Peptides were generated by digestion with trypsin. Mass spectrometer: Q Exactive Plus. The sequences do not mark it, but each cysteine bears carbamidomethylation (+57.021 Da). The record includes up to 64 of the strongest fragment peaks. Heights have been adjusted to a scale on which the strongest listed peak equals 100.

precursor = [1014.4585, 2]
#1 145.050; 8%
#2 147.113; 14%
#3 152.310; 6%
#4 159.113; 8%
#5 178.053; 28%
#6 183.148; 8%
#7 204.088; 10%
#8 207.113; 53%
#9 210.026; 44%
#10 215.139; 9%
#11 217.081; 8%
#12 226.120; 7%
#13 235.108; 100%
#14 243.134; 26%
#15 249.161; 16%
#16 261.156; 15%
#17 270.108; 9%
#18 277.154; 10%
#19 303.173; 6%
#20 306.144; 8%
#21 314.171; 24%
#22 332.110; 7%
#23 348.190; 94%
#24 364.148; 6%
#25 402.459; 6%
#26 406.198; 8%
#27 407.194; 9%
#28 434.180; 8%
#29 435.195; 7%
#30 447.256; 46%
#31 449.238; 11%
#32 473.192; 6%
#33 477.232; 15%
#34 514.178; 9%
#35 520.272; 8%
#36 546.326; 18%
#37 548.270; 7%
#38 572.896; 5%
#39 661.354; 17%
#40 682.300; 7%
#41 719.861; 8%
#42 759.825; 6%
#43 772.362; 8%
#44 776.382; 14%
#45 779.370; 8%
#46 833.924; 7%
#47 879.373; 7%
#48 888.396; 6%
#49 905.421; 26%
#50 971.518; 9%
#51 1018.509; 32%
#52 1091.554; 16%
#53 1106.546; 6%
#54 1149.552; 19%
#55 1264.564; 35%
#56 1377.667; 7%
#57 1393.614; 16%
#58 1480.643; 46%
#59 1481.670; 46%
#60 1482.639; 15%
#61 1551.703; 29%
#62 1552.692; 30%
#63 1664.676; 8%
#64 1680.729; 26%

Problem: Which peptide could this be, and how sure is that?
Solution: AYIEASEDMLEDDVVSNK, firm

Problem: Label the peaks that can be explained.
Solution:
b2+	235.108
b3+	348.190
a2+	207.113
y4+	447.256
y13+	1480.643
y11+	1264.564
y9+	1018.509
y14+	1551.703
b15+	1680.729
y8+	905.421
internal IE	243.134
internal IEA	314.171
y10+	1149.552
y5+	546.326
y6+	661.354
y12+	1393.614
internal YI-CO	249.161
y2+	261.156
b4+	477.232
y1+	147.113
y7+	776.382
a4+	449.238
internal YI	277.154
internal IE-CO	215.139
internal YIE	406.198
internal SE	217.081
b5+	548.270
b8+	879.373
internal SED	332.110
y8-NH3+	888.396

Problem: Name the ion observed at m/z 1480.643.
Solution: The peak at m/z 1480.643 belongs to y13+, i.e. the last 13 residues (SEDMLEDDVVSNK), charge 1+.

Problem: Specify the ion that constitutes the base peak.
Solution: The ion observed at m/z 235.108 is b2+. It represents the first 2 residues (AY), charge 1+.